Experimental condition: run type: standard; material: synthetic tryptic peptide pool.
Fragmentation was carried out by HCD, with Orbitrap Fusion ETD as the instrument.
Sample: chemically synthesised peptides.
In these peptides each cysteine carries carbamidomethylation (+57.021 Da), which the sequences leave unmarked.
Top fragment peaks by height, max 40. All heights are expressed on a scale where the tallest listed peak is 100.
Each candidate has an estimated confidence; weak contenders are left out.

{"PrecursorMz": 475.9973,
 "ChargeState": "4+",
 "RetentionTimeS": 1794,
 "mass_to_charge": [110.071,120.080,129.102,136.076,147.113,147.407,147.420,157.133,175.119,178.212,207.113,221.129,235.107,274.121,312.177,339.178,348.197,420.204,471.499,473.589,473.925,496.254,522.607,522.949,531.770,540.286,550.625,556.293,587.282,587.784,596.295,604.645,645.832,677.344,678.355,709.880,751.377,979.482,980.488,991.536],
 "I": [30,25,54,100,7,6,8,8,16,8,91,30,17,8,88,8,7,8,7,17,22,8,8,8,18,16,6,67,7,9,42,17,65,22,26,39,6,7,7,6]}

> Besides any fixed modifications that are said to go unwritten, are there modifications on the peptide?
No modification to report.

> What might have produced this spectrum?
AYTFKVEASNLHLDHR - 99%

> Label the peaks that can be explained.
Y immonium = 136.076, a2 = 207.113, y2 = 312.177, y11++ = 645.832, y10++ = 596.295, y12++ = 709.880, H immonium = 110.071, F immonium = 120.080, y12+++ isotope = 473.925, y5 = 677.344, y9++ = 531.770, y12+++ = 473.589, b2 = 235.107, y4 = 540.286, y1 = 175.119, y10-NH3++ = 587.784, y5++ = 339.178, y13+++ isotope = 522.949, y8++ = 496.254, y13+++ = 522.607, b9-NH3 = 980.488, p-H2O++++ = 471.499, b9-H2O = 979.482, y10-H2O++ = 587.282

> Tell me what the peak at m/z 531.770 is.
m/z 531.770, ion y9++, the last 9 residues (ASNLHLDHR), charge 2+.

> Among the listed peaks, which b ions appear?
b2.

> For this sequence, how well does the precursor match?
The m/z calculates to 475.9971, so the error is +0.5 ppm.